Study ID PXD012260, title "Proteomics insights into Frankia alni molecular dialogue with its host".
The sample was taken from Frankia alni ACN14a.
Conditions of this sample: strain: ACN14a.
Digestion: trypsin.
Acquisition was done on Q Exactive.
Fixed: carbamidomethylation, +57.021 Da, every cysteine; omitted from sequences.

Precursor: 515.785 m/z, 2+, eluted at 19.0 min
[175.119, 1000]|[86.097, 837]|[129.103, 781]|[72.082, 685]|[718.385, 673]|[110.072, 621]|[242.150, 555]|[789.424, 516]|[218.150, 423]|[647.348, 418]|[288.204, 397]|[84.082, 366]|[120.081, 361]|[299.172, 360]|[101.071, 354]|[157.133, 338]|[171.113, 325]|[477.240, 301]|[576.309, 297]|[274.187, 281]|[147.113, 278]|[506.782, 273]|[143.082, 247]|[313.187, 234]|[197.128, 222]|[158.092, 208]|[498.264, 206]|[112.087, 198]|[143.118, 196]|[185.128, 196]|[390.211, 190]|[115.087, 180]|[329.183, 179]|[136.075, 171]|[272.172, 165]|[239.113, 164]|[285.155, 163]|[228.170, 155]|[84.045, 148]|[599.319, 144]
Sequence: AAVAAAVSSGAR (99%)
Modified residues: none | Calculated mass: 1029.5567 Da | Explained intensity: 48% | Bond coverage: 8 of 11 | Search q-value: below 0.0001 | From protein: Cytidine deaminase (Cytidine aminohydrolase) (CDA) (FRAAL2012, Q0RP72) | Location: 77-88 | Precursor neutral mass: 1029.555 Da | Stretches of unproven order: S9-A11
Explained peaks:
[175.119, 1000] "y1"|[86.097, 837] "none"|[129.103, 781] "none"|[72.082, 685] "imm. V"|[718.385, 673] "y8"|[110.072, 621] "none"|[242.150, 555] "b3"|[789.424, 516] "y9"|[218.150, 423] "none"|[647.348, 418] "y7"|[288.204, 397] "none"|[84.082, 366] "none"|[120.081, 361] "none"|[299.172, 360] "none"|[101.071, 354] "none"|[157.133, 338] "none"|[171.113, 325] "int AV"|[477.240, 301] "y5"|[576.309, 297] "y6"|[274.187, 281] "none"|[147.113, 278] "none"|[506.782, 273] "p-18^2"|[143.082, 247] "b2"|[313.187, 234] "b4"|[197.128, 222] "none"|[158.092, 208] "y1-17"|[498.264, 206] "none"|[112.087, 198] "imm. R-17"|[143.118, 196] "int AV-28"|[185.128, 196] "none"|[390.211, 190] "y4"|[115.087, 180] "a2"|[329.183, 179] "int AAVS"|[136.075, 171] "none"|[272.172, 165] "none"|[239.113, 164] "none"|[285.155, 163] "none"|[228.170, 155] "none"|[84.045, 148] "none"|[599.319, 144] "none"